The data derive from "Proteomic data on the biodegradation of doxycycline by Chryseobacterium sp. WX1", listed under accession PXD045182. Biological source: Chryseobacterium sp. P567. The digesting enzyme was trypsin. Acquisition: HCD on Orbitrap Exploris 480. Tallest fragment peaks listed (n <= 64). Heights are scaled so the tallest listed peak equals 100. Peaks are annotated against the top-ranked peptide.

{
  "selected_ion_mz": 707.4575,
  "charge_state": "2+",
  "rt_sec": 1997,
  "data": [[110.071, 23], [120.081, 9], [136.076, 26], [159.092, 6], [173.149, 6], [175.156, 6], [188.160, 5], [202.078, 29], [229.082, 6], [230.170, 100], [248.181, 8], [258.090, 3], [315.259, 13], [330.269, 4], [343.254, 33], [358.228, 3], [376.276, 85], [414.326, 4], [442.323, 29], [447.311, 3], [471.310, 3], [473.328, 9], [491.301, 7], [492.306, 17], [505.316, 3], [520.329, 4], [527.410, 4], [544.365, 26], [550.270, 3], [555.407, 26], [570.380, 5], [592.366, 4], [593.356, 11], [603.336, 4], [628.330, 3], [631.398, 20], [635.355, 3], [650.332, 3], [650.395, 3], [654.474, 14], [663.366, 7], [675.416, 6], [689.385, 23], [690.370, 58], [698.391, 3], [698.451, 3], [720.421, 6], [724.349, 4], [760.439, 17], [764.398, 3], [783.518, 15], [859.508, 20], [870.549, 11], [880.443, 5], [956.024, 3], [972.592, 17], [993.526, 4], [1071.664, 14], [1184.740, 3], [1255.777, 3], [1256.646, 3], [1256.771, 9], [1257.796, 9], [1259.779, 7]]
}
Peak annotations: 376.28 -> y1 +K(+229.16), 447.31 -> y2 +A, 544.37 -> y3 +P, 631.40 -> y4 +S, 760.44 -> y5 +E, 859.51 -> y6 +V, 972.59 -> y7 +I, 1071.66 -> y8 +V, 343.25 -> b1 +(+229.16)-L, 442.32 -> b2 +V, 555.41 -> b3 +I, 654.47 -> b4 +V, 783.52 -> b5 +E, 870.55 -> b6 +S, 315.26 -> a1, 414.33 -> a2, 527.41 -> a3, 698.45 -> precursor-H2O 2+, 230.17 -> cleaved tag
Possible identities:
1. (+229.16)-LVIVESPAK(+229.16)	0.99
PTMs: a TMT 6/10/11-plex tag on the N-terminus and a TMT 6/10/11-plex tag on K9; Precursor error: -0.3 ppm; Matched intensity: 55%; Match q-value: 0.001; Measured neutral mass: 1412.900 Da; Termini: one end was not made by the enzyme; Order not shown by the fragments: none